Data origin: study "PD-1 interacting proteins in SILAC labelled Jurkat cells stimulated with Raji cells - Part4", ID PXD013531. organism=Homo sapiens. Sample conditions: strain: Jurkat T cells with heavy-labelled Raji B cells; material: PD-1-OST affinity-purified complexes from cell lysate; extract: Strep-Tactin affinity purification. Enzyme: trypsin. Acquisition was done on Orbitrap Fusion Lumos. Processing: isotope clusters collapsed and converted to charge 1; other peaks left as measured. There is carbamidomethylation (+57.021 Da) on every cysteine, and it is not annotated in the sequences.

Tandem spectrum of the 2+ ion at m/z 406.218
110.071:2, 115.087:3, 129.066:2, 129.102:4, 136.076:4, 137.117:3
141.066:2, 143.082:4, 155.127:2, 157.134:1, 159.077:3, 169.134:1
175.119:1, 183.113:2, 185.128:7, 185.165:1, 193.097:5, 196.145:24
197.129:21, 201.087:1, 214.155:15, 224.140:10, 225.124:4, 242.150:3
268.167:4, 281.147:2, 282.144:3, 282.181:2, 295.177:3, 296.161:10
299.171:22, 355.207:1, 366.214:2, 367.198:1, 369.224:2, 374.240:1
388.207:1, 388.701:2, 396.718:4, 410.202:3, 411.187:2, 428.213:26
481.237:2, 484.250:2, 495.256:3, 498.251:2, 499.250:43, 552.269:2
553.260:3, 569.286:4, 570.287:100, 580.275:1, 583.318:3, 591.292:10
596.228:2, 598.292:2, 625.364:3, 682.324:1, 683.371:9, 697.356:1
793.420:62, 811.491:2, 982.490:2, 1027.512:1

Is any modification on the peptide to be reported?
Yes. Reportable: a heavy SILAC label on R7.

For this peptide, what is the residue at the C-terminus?
R, arginine.

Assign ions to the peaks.
185.128  y1
299.171  y2
428.213  y3
499.250  y4
570.287  y5
683.371  y6
242.150  b2
282.144  y2-NH3
410.202  y3-H2O
411.187  y3-NH3
481.237  y4-H2O
553.260  y5-NH3
224.140  b2-H2O
225.124  b2-NH3
295.177  b3-H2O
296.161  b3-NH3
366.214  b4-H2O
367.198  b4-NH3
495.256  b5-H2O
214.155  a2
115.087  int AA-CO
143.082  int AA
201.087  int AE

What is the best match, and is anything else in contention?
QLAAENR(+10.01) (99%)

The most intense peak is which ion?
That peak, m/z 570.287, is y5: the last 5 residues (AAENR), charge 1+.

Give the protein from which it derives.
Myosin-9 (MYH9, P35579), residues 861 to 867.